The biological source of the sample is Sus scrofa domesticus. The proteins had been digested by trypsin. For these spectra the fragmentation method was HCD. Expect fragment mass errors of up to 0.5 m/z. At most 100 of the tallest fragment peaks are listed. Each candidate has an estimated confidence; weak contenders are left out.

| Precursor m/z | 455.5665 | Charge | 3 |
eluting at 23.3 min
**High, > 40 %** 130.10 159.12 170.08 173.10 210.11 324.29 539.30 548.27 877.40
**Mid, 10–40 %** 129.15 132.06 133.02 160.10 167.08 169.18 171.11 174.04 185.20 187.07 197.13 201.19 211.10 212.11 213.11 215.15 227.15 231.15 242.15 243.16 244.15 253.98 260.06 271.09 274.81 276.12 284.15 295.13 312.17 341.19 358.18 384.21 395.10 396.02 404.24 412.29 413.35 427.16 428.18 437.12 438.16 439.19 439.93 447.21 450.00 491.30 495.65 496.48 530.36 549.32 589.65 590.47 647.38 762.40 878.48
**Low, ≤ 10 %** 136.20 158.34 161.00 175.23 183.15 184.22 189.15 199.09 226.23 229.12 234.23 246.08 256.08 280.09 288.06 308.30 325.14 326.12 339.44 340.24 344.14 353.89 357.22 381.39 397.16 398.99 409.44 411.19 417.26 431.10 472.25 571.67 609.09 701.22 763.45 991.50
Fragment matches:
548.27: y5
159.12: W immonium
877.40: y8
324.29: y6^2+
539.30: y10^2+
438.16: b8^2+
878.48: y8 13C
549.32: y5 13C
647.38: y6
495.65: y9^2+
491.30: y4
404.24: y3
762.40: y7
276.12: y2
409.44: b7^2+
288.06: b2
763.45: y7 13C
Top hit: WTSIDDVGSKTR
Chance of being right: 0.99
Also possible: nothing close
PTMs: none
Molecular formula: C58H93N17O21
Calculated mass: 1363.6732 Da
Precursor mass error: +3.3 ppm
Cleavages seen: 9 of 11
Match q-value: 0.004
Source protein: Basigin (BSG, A0A0B8RT65)
Position in protein: 27-38
Observed mass: 1363.678 Da
Termini: one end was not made by the enzyme
Stretches of unproven order: W1-T2, T11-R12